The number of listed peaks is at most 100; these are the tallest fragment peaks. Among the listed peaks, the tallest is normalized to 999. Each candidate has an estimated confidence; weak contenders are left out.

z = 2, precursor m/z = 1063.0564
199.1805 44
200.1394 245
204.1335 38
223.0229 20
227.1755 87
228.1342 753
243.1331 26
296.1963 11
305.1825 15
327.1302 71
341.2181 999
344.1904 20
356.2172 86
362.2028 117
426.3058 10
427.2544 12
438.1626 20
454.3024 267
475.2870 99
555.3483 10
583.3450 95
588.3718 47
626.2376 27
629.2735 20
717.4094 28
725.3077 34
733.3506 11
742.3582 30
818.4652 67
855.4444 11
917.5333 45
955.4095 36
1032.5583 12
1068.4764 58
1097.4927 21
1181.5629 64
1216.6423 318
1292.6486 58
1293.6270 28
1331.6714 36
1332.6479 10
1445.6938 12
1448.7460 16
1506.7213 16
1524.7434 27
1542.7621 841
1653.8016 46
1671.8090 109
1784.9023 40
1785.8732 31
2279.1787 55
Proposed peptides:
#1 (cam)-VALLEPNDPSDVTEIIGTGK	75%
Observed mass: 2124.098 Da
Matched peaks: 199.1805 int(LL-CO), 200.1394 a2, 204.1335 y2, 227.1755 int(LL), 228.1342 b2, 243.1331 int(LE), 305.1825 y3, 327.1302 int(PND), 341.2181 b3, 344.1904 y4-H2O, 356.2172 int(LLE), 362.2028 y4, 426.3058 a4, 427.2544 int(ALLE), 454.3024 b4, 475.2870 y5, 555.3483 a5, 583.3450 b5, 588.3718 y6, 626.2376 int(PNDPSD), 629.2735 int(PSDVTE), 717.4094 y7, 818.4652 y8, 917.5333 y9, 1032.5583 y10, 1216.6423 y12, 1331.6714 y13, 1524.7434 y15-H2O, 1542.7621 y15, 1653.8016 y16-H2O, 1671.8090 y16, 1784.9023 y17

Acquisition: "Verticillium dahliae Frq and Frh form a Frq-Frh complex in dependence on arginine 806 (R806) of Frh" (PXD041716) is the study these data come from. Biological source: Verticillium dahliae JR2. Experimental condition: strain: JR2; material: mycelium; medium: simulated xylem medium; time: 2 days; extract: GFP pull-down eluate. The protein sample was treated with trypsin for digestion. Instrument for these spectra: Q Exactive HF. Processing: isotope clusters collapsed and converted to charge 1; other peaks left as measured.